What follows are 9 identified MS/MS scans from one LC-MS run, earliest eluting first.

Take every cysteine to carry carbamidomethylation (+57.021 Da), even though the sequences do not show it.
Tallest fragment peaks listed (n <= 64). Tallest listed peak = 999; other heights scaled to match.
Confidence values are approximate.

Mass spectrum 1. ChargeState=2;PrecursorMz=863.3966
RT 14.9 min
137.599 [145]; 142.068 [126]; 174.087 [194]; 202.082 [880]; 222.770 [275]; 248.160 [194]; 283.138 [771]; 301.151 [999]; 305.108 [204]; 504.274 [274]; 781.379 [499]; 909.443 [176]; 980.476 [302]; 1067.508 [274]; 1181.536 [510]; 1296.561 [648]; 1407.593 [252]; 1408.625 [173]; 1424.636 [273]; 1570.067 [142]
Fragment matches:
ion	m/z
y2	248.160
y4	504.274
y6	781.379
y7	909.443
y8	980.476
y9	1067.508
y10	1181.536
y11	1296.561
y12	1424.636
b2	202.082
b3	301.151
y12-17	1407.593
b3-18	283.138
a2	174.087
Hits:
1) NSVQDNSAQNYQQTK with an M+1 precursor, 0.99
Modified residues: none
Calculated monoisotopic mass: 1723.7762 Da
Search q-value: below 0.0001
Protein: Endocuticle structural glycoprotein SgAbd-2 (PSYICH_LOCUS5810, A0A9P0CNA7)
Precursor neutral mass: 1724.779 Da (M+1 peak)

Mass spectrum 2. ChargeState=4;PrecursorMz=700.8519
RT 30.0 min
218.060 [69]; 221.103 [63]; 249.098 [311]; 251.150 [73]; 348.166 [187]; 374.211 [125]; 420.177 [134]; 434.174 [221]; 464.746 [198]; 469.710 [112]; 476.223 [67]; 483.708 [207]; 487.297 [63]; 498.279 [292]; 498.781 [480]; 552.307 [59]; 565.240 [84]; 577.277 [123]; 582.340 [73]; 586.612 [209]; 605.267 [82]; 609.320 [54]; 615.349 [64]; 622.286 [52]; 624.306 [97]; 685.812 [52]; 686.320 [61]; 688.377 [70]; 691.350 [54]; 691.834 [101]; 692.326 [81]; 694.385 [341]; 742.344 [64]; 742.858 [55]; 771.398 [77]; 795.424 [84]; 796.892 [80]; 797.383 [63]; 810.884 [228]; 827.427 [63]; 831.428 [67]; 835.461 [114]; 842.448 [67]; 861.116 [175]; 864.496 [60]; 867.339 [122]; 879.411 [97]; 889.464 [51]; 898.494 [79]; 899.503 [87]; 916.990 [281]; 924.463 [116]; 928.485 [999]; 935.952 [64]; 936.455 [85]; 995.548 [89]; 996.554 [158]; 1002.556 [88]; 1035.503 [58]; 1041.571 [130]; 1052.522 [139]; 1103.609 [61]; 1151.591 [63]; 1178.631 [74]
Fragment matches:
ion	m/z
y3	374.211
y4	487.297
y7	831.428
y8	928.485
y8^2+	464.746
y9	1041.571
y10	1178.631
y14^2+	835.461
y15^2+	916.990
y22^3+	861.116
b2	218.060
b8	867.339
b8^2+	434.174
b9^2+	483.708
b10^2+	565.240
b12^2+	685.812
b13^2+	742.344
b14^2+	810.884
b15^2+	879.411
b15^3+	586.612
b16^2+	935.952
b16^3+	624.306
int LH	251.150
b12^2+ M+1	686.320
b16^2+ M+1	936.455
Hits:
1) GCGPDKDHVYLQLHHLPSEQLAQR with an M+2 precursor, 0.99
Modified residues: only the fixed ones
Calculated monoisotopic mass: 2797.3718 Da
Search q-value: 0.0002
Protein: Succinate dehydrogenase [ubiquinone] flavoprotein subunit, mitochondrial (PSYICH_LOCUS6849, A0A9P0CTY8)
Precursor neutral mass: 2799.378 Da (M+2 peak)

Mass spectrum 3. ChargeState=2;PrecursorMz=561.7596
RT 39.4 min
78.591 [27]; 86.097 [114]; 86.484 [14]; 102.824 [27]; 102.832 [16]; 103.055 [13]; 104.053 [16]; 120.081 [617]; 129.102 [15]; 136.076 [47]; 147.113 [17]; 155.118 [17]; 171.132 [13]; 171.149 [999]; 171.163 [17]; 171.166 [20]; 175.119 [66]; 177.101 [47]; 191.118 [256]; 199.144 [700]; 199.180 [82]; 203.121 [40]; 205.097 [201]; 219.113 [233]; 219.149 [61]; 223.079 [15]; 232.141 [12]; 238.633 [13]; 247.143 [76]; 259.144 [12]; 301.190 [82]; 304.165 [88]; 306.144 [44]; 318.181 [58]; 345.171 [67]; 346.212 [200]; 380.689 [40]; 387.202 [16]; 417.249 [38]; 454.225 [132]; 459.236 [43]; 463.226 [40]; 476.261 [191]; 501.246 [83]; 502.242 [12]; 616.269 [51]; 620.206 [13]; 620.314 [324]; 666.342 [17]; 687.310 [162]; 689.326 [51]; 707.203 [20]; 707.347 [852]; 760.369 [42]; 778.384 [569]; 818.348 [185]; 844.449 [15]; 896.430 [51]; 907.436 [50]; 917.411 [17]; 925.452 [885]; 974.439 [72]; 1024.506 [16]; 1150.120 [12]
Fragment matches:
ion	m/z
y1	175.119
y3	501.246
y4	616.269
y5	687.310
y6	818.348
y7	917.411
y8	974.439
b2	205.097
b3	304.165
a2	177.101
imm(M)	104.053
imm(F)	120.081
imm(Y)	136.076
Hits:
1) FGVMADYYR with an M+1 precursor, 0.95
Modified residues: none
Calculated monoisotopic mass: 1120.5012 Da
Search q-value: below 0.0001
Precursor neutral mass: 1121.505 Da (M+1 peak)

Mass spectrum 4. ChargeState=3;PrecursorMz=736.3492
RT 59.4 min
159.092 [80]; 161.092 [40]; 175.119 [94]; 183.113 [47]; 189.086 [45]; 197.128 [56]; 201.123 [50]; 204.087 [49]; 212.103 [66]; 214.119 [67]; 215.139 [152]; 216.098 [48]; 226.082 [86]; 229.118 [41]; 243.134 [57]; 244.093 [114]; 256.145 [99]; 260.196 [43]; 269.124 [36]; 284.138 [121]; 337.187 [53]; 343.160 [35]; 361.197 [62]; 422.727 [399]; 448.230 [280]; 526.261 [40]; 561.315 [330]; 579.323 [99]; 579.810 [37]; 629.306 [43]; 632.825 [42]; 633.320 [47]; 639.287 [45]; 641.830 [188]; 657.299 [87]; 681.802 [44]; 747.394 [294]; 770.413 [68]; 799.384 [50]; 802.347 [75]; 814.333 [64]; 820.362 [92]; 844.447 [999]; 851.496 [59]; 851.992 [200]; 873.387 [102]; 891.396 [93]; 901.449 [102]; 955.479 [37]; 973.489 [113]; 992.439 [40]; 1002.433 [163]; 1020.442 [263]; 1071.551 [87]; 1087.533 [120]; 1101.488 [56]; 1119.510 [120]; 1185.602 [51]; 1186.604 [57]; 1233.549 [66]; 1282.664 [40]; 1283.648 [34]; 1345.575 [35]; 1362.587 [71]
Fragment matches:
ion	m/z
y1	175.119
y2	361.197
y3	448.230
y4	561.315
y5	747.394
y6	844.447
y6^2+	422.727
y7	973.489
y8	1087.533
y9	1186.604
b2	243.134
b5	657.299
b6	820.362
b7	891.396
b8	1020.442
b9	1119.510
b10	1233.549
b11	1362.587
b11^2+	681.802
y7-18	955.479
b5-18	639.287
b6-18	802.347
b7-18	873.387
b8-18	1002.433
b11-17	1345.575
a2	215.139
a5	629.306
int LS-18	183.113
int LS	201.123
int VN	214.119
int NE-28	216.098
int NE-18	226.082
int EV	229.118
int NE	244.093
int PW-28	256.145
int PW	284.138
int EVN	343.160
imm(W)	159.092
Hits:
1) ELYNHYAEVNEPWLSWR with an M+1 precursor, 0.99
Modified residues: none
Calculated monoisotopic mass: 2205.0280 Da
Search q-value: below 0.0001
Protein: Dipeptidyl peptidase 3 (PSYICH_LOCUS7963, A0A9P0CVY9)
Precursor neutral mass: 2206.026 Da (M+1 peak)

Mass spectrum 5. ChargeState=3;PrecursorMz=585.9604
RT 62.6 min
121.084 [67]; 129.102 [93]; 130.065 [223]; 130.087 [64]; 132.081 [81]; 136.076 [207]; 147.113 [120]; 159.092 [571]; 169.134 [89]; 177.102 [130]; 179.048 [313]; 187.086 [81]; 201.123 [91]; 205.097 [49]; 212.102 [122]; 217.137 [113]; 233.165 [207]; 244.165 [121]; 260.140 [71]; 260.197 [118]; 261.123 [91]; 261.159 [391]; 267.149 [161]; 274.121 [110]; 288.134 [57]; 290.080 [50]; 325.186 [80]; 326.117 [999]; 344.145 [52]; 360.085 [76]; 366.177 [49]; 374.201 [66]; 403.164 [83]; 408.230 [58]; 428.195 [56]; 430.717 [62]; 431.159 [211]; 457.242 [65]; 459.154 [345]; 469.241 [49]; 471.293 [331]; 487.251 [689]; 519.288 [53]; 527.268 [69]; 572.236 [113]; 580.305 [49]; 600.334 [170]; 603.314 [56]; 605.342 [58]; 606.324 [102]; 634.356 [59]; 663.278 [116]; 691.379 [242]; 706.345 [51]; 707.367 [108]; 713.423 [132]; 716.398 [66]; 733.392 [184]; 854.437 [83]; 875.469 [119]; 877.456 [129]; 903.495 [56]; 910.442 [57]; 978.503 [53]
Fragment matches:
ion	m/z
y1	147.113
y2	260.197
y4	471.293
y5	634.356
y6	691.379
y7	877.456
y8	978.503
b2	274.121
b3	403.164
b5	663.278
y1-18	129.102
y1-17	130.087
y7-17^2+	430.717
int PNL	325.186
imm(Y)	136.076
imm(W)	159.092
Hits:
1) ICEPYITWGYPNLK with an M+2 precursor, 0.99
Modified residues: only the fixed ones
Calculated monoisotopic mass: 1752.8545 Da
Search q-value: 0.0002
Protein: Large ribosomal subunit protein uL30 (PSYICH_LOCUS6623, A0A9P0GEJ5)
Precursor neutral mass: 1754.859 Da (M+2 peak)

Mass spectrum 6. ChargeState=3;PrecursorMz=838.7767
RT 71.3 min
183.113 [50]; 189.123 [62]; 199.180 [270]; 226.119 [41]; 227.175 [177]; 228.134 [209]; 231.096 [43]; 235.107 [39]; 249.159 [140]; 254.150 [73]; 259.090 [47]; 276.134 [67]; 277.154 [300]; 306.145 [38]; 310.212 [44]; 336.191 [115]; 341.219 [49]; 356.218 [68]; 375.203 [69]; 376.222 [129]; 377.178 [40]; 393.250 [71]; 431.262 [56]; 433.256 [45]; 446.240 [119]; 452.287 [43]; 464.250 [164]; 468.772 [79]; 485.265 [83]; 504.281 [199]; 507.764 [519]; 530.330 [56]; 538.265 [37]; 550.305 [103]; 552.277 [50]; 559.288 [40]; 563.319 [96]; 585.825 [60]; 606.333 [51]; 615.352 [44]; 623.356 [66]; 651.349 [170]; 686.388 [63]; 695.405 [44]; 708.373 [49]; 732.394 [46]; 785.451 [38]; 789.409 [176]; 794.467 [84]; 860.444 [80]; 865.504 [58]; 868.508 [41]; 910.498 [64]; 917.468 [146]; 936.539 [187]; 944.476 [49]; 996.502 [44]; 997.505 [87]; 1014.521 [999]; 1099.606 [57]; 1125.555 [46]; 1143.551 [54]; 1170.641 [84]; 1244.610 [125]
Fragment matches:
ion	m/z
y4	431.262
y5	530.330
y7	732.394
y8	789.409
y9	860.444
y10	917.468
y11	1014.521
y11^2+	507.764
y13	1244.610
b2	227.175
b3	356.218
b4	485.265
b7	794.467
b8	865.504
b9	936.539
b10	1099.606
b11	1170.641
y11-18	996.502
y12-18	1125.555
a2	199.180
int PGA	226.119
int TE	231.096
int AY	235.107
int EE	259.090
int AAY	306.145
int PLV	310.212
int PLVAA	452.287
int PLVAAY	615.352
y11-18 M+1	997.505
Hits:
1) LIEEPLVAAYAVTEPGAGSDVNGLK with an M+1 precursor, 0.99
Modified residues: none
Calculated monoisotopic mass: 2512.3061 Da
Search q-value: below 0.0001
Protein: Medium-chain specific acyl-CoA dehydrogenase, mitochondrial (PSYICH_LOCUS7886, A0A9P0G9H5)
Precursor neutral mass: 2513.308 Da (M+1 peak)

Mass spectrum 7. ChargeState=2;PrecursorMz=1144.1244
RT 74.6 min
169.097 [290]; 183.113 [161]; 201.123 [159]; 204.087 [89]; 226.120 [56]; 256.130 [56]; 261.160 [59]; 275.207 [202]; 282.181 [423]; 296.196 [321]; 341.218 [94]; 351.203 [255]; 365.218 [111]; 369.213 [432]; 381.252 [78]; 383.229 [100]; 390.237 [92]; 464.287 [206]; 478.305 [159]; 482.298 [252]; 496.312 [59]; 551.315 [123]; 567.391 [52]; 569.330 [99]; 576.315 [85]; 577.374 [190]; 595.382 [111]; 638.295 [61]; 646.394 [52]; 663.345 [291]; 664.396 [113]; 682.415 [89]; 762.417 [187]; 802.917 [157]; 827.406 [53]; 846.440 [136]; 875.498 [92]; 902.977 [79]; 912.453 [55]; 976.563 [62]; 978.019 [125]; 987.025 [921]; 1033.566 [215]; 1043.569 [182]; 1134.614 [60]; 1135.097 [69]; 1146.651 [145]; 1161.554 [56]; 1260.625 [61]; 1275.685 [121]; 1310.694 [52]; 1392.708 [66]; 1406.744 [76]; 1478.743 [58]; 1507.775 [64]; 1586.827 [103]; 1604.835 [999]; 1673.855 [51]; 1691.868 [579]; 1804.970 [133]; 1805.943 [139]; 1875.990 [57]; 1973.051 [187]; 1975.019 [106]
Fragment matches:
ion	m/z
y2	275.207
y3	390.237
y4	576.315
y5	663.345
y6	762.417
y7	875.498
y9	1033.566
y10	1146.651
y11	1275.685
y12	1406.744
y13	1507.775
y14	1604.835
y14^2+	802.917
y15	1691.868
y15^2+	846.440
y16	1804.970
y16^2+	902.977
y17	1875.990
y18	1973.051
y18^2+	987.025
y19^2+	1043.569
b2	201.123
b5	482.298
b6	595.382
b7	682.415
b13	1310.694
y14-18	1586.827
y15-18	1673.855
y18-18^2+	978.019
b2-18	183.113
b3-18	296.196
b5-18	464.287
b6-18	577.374
b7-18	664.396
a6	567.391
p-18^2+	1134.614
p-17^2+	1135.097
int PA	169.097
int LPA	282.181
int PALS	369.213
int TLPA	383.229
Hits:
1) VTLPALSPTMELGTIVSWDKK with an M+1 precursor, 0.99
Modified residues: none
Calculated monoisotopic mass: 2285.2341 Da
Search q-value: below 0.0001
Protein: dihydrolipoyllysine-residue acetyltransferase (PSYICH_LOCUS13433, A0A9P0D801)
Precursor neutral mass: 2286.234 Da (M+1 peak)

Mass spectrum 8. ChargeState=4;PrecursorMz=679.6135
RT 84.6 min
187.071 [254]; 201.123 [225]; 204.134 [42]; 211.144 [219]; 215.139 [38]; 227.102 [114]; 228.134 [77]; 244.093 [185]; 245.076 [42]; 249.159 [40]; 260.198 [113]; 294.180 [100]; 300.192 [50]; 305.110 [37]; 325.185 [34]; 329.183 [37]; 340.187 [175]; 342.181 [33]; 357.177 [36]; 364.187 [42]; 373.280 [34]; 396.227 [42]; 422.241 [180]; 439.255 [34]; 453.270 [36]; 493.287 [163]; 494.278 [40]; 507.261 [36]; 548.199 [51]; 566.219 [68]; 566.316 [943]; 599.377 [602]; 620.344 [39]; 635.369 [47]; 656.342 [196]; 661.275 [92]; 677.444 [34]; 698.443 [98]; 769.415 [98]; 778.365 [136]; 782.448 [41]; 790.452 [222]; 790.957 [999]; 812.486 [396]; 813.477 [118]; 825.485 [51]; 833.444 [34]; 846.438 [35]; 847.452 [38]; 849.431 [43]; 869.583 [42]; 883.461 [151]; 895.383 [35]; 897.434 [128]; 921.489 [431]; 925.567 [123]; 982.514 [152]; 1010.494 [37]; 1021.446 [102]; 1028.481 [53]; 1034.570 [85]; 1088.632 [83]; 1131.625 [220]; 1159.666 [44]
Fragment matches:
ion	m/z
y2	260.198
y3	373.280
y5	599.377
y5^2+	300.192
y6	698.443
y7	812.486
y8	925.567
y9	1088.632
y10	1159.666
y14^2+	790.957
b2	187.071
b5	566.219
b7	778.365
b10	1021.446
y11-18^2+	635.369
y14-17^2+	782.448
b5-18	548.199
b6-18	661.275
int GEG	244.093
int PPV	294.180
int PVQ	325.185
int PEI	340.187
int GEGL	357.177
int SYL	364.187
int PVQA	396.227
int PPVQ	422.241
int VPEI	439.255
int PEII	453.270
int PPVQAY	656.342
Hits:
1) ADESYLVGEGLPPVQAYLNVPEIIK with an M+1 precursor, 0.99
Modified residues: none
Calculated monoisotopic mass: 2713.4214 Da
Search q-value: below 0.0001
Protein: Pyruvate carboxylase (PSYICH_LOCUS11609, A0A9P0CYZ9)
Precursor neutral mass: 2714.425 Da (M+1 peak)

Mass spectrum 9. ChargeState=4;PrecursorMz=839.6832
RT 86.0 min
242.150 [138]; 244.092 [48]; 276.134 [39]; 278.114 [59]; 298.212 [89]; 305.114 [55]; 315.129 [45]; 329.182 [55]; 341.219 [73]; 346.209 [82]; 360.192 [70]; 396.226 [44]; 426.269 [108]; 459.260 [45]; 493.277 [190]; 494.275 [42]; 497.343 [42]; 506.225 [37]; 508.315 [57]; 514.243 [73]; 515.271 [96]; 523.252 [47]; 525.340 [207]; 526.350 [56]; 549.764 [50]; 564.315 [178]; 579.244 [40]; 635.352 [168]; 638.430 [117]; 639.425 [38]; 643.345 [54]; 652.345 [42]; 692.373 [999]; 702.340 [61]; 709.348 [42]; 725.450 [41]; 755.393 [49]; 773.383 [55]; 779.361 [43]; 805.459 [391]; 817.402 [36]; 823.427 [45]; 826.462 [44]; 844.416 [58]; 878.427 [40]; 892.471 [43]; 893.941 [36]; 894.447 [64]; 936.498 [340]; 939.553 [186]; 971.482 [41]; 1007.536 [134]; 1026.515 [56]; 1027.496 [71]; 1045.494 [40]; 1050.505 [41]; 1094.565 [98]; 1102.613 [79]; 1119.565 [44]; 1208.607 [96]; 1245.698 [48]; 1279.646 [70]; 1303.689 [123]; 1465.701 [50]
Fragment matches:
ion	m/z
y3	346.209
y4	493.277
y5	564.315
y6	635.352
y7	692.373
y8	805.459
y9	936.498
y10	1007.536
y11	1094.565
y12	1208.607
y13	1279.646
y15	1465.701
y20^2+	1026.515
b3	298.212
b4	426.269
b5	525.340
b6	638.430
b7	725.450
b9	939.553
b10	1102.613
b12	1303.689
y3-17	329.182
b5-17	508.315
a5	497.343
int LQ	242.150
int QD	244.092
int FQ	276.134
int YN	278.114
int QDA	315.129
int LQV	341.219
int PVY	360.192
int PVYV	459.260
int YVQD	506.225
Hits:
1) AILQVLSDVYNSPVYVQDAANSAMLGAAFQAK with an M+1 precursor, 0.99
Modified residues: none
Calculated monoisotopic mass: 3353.6966 Da
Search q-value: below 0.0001
Protein: Xylulose kinase (PSYICH_LOCUS7459, A0A9P0CWN6)
Precursor neutral mass: 3354.704 Da (M+1 peak)

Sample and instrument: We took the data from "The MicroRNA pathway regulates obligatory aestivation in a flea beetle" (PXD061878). Sample origin: Psylliodes chrysocephalus. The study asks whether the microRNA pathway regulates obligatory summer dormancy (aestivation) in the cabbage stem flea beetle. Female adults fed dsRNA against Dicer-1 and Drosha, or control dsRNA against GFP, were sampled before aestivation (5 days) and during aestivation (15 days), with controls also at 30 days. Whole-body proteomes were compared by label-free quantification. Recorded for this sample: material: whole body, adult females (pool of 4). Enzyme used for proteolysis: trypsin. Spectra from Q Exactive, fragmentation method HCD.